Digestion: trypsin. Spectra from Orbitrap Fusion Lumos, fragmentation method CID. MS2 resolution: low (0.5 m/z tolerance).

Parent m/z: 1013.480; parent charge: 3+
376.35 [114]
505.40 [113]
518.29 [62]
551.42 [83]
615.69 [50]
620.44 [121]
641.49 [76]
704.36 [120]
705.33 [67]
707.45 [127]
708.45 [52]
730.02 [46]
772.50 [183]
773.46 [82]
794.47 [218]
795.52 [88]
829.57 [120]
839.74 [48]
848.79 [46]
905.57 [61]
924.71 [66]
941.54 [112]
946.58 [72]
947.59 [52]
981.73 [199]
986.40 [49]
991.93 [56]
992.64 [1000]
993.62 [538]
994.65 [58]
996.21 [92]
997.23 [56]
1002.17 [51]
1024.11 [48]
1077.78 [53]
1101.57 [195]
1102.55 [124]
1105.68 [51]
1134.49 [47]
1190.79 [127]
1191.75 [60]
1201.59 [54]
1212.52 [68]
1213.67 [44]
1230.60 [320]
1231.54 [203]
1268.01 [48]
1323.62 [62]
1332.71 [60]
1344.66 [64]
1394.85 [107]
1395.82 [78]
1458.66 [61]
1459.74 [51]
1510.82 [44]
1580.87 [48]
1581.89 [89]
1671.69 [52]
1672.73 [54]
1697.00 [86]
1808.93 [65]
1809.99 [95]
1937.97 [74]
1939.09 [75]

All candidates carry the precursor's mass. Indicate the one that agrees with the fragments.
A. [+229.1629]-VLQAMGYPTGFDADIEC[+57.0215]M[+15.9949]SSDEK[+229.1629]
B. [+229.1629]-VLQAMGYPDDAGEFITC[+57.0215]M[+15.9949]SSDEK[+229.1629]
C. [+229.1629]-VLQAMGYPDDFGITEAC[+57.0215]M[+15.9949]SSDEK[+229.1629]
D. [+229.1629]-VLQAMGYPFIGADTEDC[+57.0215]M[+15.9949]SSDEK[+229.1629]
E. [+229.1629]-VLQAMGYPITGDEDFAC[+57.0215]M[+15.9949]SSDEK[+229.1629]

Answer: A ([+229.1629]-VLQAMGYPTGFDADIEC[+57.0215]M[+15.9949]SSDEK[+229.1629]).

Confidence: 0.99
Fragment ions:
m/z 376.35: y1
m/z 505.40: y2
m/z 551.42: y7 2+
m/z 620.44: y3
m/z 641.49: b4
m/z 707.45: y4
m/z 708.45: y4 iso1
m/z 730.02: y10 2+
m/z 772.50: b5
m/z 773.46: b5 iso1
m/z 794.47: y5
m/z 795.52: y5 iso1
m/z 829.57: b6
m/z 848.79: b14 2+
m/z 941.54: y6
m/z 992.64: b7
m/z 993.62: b7 iso1
m/z 1024.11: y16 2+
m/z 1101.57: y7
m/z 1102.55: y7 iso1
m/z 1105.68: y17 2+
m/z 1190.79: b9
m/z 1191.75: b9 iso1
m/z 1212.52: y8-H2O
m/z 1230.60: y8
m/z 1231.54: y8 iso1
m/z 1394.85: b11
m/z 1395.82: b11 iso1
m/z 1458.66: y10
m/z 1459.74: y10 iso1
m/z 1580.87: b13
m/z 1808.93: b15
m/z 1937.97: b16
m/z 1939.09: b16 iso1